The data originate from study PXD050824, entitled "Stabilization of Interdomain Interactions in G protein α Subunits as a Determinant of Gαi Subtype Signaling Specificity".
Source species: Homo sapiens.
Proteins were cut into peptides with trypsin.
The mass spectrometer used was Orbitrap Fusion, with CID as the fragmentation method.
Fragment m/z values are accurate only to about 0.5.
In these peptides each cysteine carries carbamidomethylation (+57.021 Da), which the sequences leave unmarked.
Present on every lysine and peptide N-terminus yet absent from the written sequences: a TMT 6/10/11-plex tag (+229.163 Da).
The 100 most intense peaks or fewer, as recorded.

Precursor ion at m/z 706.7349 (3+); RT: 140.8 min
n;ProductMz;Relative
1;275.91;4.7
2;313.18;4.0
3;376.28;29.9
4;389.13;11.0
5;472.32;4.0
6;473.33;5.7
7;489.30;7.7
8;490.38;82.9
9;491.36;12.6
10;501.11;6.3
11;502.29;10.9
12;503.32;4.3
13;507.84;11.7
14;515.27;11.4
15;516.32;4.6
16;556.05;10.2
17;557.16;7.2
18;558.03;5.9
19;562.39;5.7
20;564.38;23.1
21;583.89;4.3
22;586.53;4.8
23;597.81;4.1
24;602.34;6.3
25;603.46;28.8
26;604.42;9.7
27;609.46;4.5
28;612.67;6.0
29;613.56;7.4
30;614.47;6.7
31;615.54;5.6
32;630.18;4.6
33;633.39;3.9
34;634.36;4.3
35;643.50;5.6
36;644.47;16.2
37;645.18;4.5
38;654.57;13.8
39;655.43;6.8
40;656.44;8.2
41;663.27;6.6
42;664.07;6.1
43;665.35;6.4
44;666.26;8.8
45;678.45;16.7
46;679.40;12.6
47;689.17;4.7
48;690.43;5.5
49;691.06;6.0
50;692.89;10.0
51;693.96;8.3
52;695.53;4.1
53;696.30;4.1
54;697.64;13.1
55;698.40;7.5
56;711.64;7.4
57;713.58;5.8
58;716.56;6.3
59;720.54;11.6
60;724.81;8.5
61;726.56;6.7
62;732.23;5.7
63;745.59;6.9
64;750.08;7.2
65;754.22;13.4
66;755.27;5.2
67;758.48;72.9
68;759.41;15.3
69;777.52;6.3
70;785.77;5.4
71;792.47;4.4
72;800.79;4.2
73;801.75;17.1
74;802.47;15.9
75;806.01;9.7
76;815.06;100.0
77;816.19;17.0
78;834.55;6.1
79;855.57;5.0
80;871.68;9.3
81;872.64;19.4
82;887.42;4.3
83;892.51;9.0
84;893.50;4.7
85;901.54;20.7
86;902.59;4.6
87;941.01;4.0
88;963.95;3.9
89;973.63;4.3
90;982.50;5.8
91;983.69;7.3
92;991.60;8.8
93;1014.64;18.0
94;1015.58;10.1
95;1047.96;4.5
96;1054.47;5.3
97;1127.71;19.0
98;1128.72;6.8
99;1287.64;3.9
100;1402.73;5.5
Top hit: ASLEN[Deamidated]GVLLCDLINK
Estimated confidence: fairly high, 90%
Theoretical neutral mass: 2117.1808 Da | Precursor mass error: +1.0 ppm | Share of listed intensity explained: 51% | Bond coverage: 9 of 14 | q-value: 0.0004 | Organism: Homo sapiens | Observed mass: 2117.183 Da | Order not fixed by the main ion series: A1-G6
Labelled peaks: 376.28 [y1], 490.38 [y2], 603.46 [y3], 716.56 [y4], 991.60 [y6], 609.46 [y8++], 802.47 [b6], 901.54 [b7], 1014.64 [b8], 507.84 [b8++], 1127.71 [b9], 564.38 [b9++], 1287.64 [b10], 644.47 [b10++], 1402.73 [b11], 758.48 [b12++], 815.06 [b13++], 472.32 [y2-H2O], 973.63 [y6-H2O], 678.45 [y10-H2O++], 692.89 [b11-H2O++], 806.01 [b13-H2O++], 491.36 [y2 isotope], 604.42 [y3 isotope], 902.59 [b7 isotope], 1015.58 [b8 isotope], 1128.72 [b9 isotope]